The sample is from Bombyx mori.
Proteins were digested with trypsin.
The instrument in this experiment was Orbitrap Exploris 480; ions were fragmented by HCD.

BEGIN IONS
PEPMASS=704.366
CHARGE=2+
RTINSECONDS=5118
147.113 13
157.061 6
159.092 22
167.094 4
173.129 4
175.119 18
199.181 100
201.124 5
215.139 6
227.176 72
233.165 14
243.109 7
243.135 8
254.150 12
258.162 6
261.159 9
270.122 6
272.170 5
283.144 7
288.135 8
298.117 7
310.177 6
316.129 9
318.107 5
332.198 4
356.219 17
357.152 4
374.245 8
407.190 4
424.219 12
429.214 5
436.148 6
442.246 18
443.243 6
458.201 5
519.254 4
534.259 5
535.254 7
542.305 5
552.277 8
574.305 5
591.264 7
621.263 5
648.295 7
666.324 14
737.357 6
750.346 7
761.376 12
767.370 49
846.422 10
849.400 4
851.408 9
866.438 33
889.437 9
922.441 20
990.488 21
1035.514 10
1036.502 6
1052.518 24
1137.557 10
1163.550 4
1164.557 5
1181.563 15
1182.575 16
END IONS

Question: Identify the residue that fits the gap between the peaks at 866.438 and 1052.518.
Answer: The spacing comes out at 186.080. That corresponds to tryptophan (W), residue mass 186.079.

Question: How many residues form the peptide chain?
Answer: Residue count: 11.

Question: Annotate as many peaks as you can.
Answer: 147.11 -> y(1), 310.18 -> y(2), 424.22 -> y(3), 552.28 -> y(4), 666.32 -> y(5), 767.37 -> y(6), 866.44 -> y(7), 1052.52 -> y(8), 1181.56 -> y(9), 227.18 -> b(2), 356.22 -> b(3), 407.19 -> y(3)-NH3, 535.25 -> y(4)-NH3, 750.35 -> y(6)-NH3, 1163.55 -> y(9)-H2O, 199.18 -> a(2), 173.13 -> int VT-CO, 201.12 -> int VT, 215.14 -> int LE-CO, 243.11 -> int NQ, 243.14 -> int LE, 288.14 -> int EW-CO, 298.12 -> int EW-H2O, 316.13 -> int EW, 357.15 -> int NQN, 429.21 -> int LEW, 458.20 -> int TNQN, 159.09 -> immonium W, 1164.56 -> y(9)-H2O isotope, 1182.58 -> y(9) isotope

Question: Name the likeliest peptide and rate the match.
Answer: {"LLEWVTNQNYK": "99%"}
Probable second peptide in the scan: ILFIANYNQNAK, charge 2, m/z 704.89; its peaks: 374.25 -> b(3), 737.36 -> y(6), 851.41 -> y(7), 922.44 -> y(8)